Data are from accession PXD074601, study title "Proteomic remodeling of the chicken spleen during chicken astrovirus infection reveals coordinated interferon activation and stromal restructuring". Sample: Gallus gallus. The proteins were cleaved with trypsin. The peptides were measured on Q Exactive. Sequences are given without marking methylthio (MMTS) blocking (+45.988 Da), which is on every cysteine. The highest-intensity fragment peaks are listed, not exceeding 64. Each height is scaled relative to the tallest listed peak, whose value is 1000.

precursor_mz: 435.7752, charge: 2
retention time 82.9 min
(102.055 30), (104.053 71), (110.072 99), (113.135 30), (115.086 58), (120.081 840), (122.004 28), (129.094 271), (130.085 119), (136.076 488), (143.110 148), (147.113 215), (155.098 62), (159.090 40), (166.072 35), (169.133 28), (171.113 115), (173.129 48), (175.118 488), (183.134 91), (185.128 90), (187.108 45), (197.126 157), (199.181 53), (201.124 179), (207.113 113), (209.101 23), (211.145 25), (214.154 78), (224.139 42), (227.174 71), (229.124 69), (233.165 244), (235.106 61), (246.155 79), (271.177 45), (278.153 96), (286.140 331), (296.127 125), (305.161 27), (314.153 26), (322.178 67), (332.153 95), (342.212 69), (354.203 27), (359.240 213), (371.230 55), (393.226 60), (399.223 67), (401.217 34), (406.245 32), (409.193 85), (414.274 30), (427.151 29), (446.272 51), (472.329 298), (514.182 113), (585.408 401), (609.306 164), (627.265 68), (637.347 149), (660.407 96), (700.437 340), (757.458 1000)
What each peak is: b2 = 171.113 | y1 = 175.118 | y2 = 246.155 | b3 = 286.140 | y3-NH3 = 342.212 | y3 = 359.240 | a4 = 371.230 | b4 = 399.223 | y4 = 472.329 | y5 = 585.408 | y6 = 700.437 | y7 = 757.458
Best hit: IGDLLLAR [firm]
Formula: C39H71N11O11 | Share of listed intensity explained: 39% | Bond coverage: 7 of 7 | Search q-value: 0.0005 | Observed mass: 869.536 Da | Order not shown by the fragments: none